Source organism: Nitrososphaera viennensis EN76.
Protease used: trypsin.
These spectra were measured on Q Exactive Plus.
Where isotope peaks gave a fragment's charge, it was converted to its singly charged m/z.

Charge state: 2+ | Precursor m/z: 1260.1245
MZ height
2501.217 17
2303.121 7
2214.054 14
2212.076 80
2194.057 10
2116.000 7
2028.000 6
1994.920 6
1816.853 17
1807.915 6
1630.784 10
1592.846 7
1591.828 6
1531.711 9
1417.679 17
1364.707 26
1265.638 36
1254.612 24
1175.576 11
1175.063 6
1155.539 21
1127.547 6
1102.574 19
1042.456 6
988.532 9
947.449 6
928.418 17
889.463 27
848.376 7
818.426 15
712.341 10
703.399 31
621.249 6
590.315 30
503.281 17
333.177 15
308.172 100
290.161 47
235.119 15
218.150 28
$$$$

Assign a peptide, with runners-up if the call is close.
GLHPSGYTDNIVYNVADLSGLDAK (prob. 99%)

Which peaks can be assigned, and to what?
{"y2": 218.150, "HP internal": 235.119, "b3-H2O": 290.161, "b3": 308.172, "y3": 333.177, "y5": 503.281, "y6": 590.315, "PSGYTD internal": 621.249, "y7": 703.399, "b7": 712.341, "y8": 818.426, "y9": 889.463, "b9": 928.418, "y10": 988.532, "b10": 1042.456, "y11": 1102.574, "a11": 1127.547, "b11": 1155.539, "y22²⁺": 1175.063, "b12": 1254.612, "y12": 1265.638, "y13": 1364.707, "b13": 1417.679, "b14": 1531.711, "y15": 1591.828, "b15": 1630.784, "y17": 1807.915, "b17": 1816.853, "y19": 2028.000, "y21-H2O": 2194.057, "y21": 2212.076}

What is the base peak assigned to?
mz=308.172; ion=b3; description=the first 3 residues (GLH), charge 1+